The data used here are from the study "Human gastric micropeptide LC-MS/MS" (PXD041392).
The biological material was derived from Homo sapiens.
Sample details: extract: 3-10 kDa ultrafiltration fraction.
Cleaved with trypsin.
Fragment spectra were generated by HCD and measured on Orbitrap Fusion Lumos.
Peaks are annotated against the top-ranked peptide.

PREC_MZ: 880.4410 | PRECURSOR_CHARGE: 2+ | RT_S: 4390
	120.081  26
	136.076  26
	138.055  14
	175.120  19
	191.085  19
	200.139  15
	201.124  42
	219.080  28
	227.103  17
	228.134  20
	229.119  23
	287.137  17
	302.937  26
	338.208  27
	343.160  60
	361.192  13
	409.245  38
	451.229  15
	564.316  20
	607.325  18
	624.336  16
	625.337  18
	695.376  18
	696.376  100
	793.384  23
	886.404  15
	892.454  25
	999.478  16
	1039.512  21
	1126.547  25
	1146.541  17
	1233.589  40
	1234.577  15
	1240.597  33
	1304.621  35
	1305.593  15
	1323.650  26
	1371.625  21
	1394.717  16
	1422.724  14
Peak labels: y8 = 886.404, y9 +I = 999.478, y10 +F = 1146.541, y11 +S = 1233.589, y12 +A = 1304.621, b2 +DI = 229.119, b3 +N = 343.160, b12 = 1323.650, b13 +V = 1422.724, a2 = 201.124, immonium F = 120.081
Best hit: DINLASFIEQVAVSMT and a sodium ion in place of a proton (+21.982 Da), position not fixed by the fragments 0.90
Protein's organism: Homo sapiens